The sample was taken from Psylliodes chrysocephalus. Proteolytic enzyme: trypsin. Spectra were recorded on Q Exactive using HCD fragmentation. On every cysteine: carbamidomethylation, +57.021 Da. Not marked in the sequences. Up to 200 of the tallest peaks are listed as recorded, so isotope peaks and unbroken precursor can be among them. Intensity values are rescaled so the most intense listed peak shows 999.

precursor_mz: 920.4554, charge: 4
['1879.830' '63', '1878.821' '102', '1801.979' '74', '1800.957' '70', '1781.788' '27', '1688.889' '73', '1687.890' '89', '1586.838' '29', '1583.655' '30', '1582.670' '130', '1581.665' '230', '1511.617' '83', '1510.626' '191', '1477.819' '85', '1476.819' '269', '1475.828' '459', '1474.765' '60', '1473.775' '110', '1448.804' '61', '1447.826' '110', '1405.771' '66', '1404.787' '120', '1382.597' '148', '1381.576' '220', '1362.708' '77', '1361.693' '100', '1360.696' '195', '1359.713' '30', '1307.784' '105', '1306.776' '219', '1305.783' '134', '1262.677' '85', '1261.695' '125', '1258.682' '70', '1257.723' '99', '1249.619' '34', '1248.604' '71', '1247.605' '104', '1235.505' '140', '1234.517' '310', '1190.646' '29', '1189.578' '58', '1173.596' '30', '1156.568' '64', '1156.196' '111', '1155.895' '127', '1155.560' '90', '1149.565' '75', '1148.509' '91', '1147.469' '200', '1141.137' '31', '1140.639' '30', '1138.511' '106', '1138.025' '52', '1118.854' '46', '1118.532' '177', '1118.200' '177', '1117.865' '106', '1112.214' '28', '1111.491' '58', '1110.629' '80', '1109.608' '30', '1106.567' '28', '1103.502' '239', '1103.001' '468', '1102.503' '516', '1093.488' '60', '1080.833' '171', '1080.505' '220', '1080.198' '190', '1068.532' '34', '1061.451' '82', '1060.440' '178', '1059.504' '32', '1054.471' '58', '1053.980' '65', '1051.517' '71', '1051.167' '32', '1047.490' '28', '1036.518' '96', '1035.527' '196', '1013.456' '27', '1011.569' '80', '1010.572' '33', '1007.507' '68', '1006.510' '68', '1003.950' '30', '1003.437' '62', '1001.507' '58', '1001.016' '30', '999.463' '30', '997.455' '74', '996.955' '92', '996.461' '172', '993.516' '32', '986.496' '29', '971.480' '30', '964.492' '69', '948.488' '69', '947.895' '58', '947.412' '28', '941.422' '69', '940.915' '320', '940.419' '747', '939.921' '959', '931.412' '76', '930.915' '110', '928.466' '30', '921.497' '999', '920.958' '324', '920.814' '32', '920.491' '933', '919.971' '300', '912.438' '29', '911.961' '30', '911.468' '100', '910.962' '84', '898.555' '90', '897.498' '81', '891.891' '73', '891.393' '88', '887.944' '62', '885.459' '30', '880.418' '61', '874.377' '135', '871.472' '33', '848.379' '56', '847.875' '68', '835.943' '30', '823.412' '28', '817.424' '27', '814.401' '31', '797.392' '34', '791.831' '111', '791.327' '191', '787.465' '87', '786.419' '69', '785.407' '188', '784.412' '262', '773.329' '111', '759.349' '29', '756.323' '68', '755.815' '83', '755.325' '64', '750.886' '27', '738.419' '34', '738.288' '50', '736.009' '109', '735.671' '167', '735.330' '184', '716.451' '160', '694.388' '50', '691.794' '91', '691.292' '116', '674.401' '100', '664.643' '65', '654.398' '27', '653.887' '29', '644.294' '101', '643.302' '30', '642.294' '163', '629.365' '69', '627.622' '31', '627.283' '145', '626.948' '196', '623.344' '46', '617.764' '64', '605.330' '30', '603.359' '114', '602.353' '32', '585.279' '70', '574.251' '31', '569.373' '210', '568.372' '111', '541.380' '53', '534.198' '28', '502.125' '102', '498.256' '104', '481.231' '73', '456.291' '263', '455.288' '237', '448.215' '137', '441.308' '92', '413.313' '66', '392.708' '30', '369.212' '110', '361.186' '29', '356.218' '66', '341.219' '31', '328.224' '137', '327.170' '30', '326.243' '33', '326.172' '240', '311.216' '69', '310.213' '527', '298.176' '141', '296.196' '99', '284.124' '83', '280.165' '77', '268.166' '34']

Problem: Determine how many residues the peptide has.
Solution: Residues: 34.

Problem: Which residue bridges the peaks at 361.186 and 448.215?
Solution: For a gap of 87.029, the match is serine (S), with residue mass 87.032.

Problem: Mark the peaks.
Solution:
- int. LPS-H2O, 280.165
- int. APD, 284.124
- int. LPS, 298.176
- b3-H2O, 310.213
- b3-H2O isotope, 311.216
- int. PDL, 326.172
- b3, 328.224
- y3, 361.186
- int. PSIA, 369.212
- a4, 413.313
- b4, 441.308
- y4, 448.215
- int. PSIAE, 498.256
- y11 2+, 574.251
- y5, 585.279
- y12 2+, 617.764
- int. PDLPSI, 623.344
- y18 3+, 626.948
- y18 3+ isotope, 627.283
- y18 3+ 2nd isotope, 627.622
- b11 2+, 629.365
- y6, 642.294
- y6 isotope, 643.302
- y19 3+, 664.643
- y13 2+, 691.292
- y13 2+ isotope, 691.794
- b12-NH3 2+, 694.388
- y21 3+, 735.330
- y21 3+ isotope, 735.671
- y21 3+ 2nd isotope, 736.009
- b13 2+, 738.419
- y7-H2O, 755.325
- y14 2+, 755.815
- y14 2+ isotope, 756.323
- y7, 773.329
- y15 2+, 791.327
- y15 2+ isotope, 791.831
- b15-NH3 2+, 835.943
- y16 2+, 847.875
- y16 2+ isotope, 848.379
- y8, 874.377
- y17 2+, 891.393
- y17 2+ isotope, 891.891
- b8, 898.555
- y18-H2O 2+, 930.915
- y18-H2O 2+ isotope, 931.412
- y18 2+, 939.921
- y18 2+ isotope, 940.419
- y18 2+ 2nd isotope, 940.915
- y18 2+ 3rd isotope, 941.422
- y19 2+, 996.461
- y19 2+ isotope, 996.955
- y19 2+ 2nd isotope, 997.455
- y9, 1003.437
- y29 3+, 1051.167
- y20 2+, 1053.980
- y10, 1060.440
- y10 isotope, 1061.451
- y21-H2O 2+, 1093.488
- y21 2+, 1102.503
- y21 2+ isotope, 1103.001
- y21 2+ 2nd isotope, 1103.502
- y31 3+, 1117.865
- y31 3+ isotope, 1118.200
- y31 3+ 2nd isotope, 1118.532
- y22 2+, 1138.025
- b21-H2O 2+, 1140.639
- b21-H2O 2+ isotope, 1141.137
- y11, 1147.469
- y32 3+, 1155.560
- y32 3+ isotope, 1155.895
- y12, 1234.517
- b11, 1257.723
- y13, 1381.576
- y26-NH3 2+, 1382.597
- b12, 1404.787
- a13, 1447.826
- b13, 1475.828
- b13 isotope, 1476.819
- b13 2nd isotope, 1477.819
- y14, 1510.626
- y14 isotope, 1511.617
- y15, 1581.665
- y15 isotope, 1582.670
- b15, 1687.890
- b15 isotope, 1688.889
- y17, 1781.788
- b16, 1800.957
- y18, 1878.821
- y18 isotope, 1879.830

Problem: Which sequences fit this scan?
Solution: LTLLSTIRPDFFAPDLPSIAEFSSGETMGHSADR
Probability correct: 0.99

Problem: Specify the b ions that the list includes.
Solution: b3, b4, b8, b11, b12, b13, b15 and b16.

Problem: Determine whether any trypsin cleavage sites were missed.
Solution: None were missed.